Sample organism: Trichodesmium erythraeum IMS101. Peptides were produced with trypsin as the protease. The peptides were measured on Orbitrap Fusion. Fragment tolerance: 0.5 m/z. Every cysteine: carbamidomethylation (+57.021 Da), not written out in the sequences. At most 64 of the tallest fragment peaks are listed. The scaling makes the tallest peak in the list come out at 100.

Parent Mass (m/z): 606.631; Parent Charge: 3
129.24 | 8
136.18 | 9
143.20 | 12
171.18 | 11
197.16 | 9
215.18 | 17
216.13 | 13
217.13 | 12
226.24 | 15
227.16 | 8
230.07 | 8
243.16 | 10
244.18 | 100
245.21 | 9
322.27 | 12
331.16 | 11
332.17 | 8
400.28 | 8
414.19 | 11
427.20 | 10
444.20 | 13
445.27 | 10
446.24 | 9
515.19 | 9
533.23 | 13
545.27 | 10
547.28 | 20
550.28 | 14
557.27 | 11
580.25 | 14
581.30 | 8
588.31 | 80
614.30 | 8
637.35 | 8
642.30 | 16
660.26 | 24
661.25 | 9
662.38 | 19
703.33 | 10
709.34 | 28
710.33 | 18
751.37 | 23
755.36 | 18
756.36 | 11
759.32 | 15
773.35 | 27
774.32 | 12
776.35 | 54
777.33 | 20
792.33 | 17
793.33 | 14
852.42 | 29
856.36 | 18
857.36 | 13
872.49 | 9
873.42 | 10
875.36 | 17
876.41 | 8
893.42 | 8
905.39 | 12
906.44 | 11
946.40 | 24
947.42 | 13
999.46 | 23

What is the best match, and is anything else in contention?
TDSQLDLVAVNDTSDPK
Confidence: high
Runners-up: -

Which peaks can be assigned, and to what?
244.18 = y2+, 414.19 = b4-H2O+, 446.24 = y4+, 545.27 = b5+, 547.28 = y5+, 580.25 = y11++, 637.35 = y12++, 642.30 = b6-H2O+, 660.26 = b6+, 661.25 = b6+ iso1, 662.38 = y6+, 755.36 = b7-H2O+, 759.32 = y7-NH3+, 773.35 = b7+, 774.32 = b7+ iso1, 776.35 = y7+, 777.33 = y7+ iso1, 872.49 = b8+, 875.36 = y8+, 876.41 = y8+ iso1, 946.40 = y9+, 947.42 = y9+ iso1

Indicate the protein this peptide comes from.
Glyceraldehyde-3-phosphate dehydrogenase (Tery_4030, Q10XH6), residues 24 to 40.

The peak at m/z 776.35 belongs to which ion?
m/z 776.35 corresponds to y7+, i.e. the last 7 residues (NDTSDPK), charge 1+.

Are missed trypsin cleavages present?
None present.

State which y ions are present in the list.
y2, y4, y5, y6, y7, y8, y9, y11 and y12.